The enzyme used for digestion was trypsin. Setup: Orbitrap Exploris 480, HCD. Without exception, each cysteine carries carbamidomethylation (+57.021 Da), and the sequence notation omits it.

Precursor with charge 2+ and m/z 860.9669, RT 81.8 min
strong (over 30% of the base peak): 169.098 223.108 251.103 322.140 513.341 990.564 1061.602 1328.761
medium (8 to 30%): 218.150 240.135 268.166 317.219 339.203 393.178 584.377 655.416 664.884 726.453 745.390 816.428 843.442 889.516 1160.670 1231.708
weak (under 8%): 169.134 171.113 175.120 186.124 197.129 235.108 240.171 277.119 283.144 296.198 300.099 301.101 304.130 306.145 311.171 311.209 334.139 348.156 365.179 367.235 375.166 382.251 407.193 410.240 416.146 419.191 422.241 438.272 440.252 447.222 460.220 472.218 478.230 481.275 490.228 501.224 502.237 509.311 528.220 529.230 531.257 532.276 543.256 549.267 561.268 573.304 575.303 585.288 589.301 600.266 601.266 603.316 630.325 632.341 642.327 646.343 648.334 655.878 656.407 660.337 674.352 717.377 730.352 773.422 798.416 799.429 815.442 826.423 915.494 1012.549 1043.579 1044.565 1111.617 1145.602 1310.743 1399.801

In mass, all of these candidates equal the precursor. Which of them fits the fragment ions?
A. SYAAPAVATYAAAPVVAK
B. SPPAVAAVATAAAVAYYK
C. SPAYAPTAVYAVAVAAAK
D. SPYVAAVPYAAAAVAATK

A, peptide SYAAPAVATYAAAPVVAK.

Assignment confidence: 0.99
Peak labels:
mz,ion
169.098,int. AP
169.134,int. PV-CO
171.113,int. AV
197.129,int. PV
218.150,y(2)
223.108,a(2)
235.108,int. YA
240.135,int. AAP
251.103,b(2)
268.166,int. PAV
296.198,int. PVV
304.130,b(3)-H2O
306.145,int. YAA
311.171,int. AAPA
317.219,y(3)
322.140,b(3)
339.203,int. APAV
367.235,int. APVV
375.166,b(4)-H2O
393.178,b(4)
407.193,int. ATYA
440.252,int. PAVAT
472.218,b(5)-H2O
490.228,b(5)
513.341,y(5)
543.256,b(6)-H2O
561.268,b(6)
584.377,y(6)
603.316,int. PAVATY
632.341,a(7)
642.327,b(7)-H2O
655.416,y(7)
655.878,y(14)-H2O²⁺
660.337,b(7)
664.884,y(14)²⁺
726.453,y(8)
889.516,y(9)
990.564,y(10)
1044.565,y(11)-NH3
1061.602,y(11)
1160.670,y(12)
1231.708,y(13)
1310.743,y(14)-H2O
1328.761,y(14)
1399.801,y(15)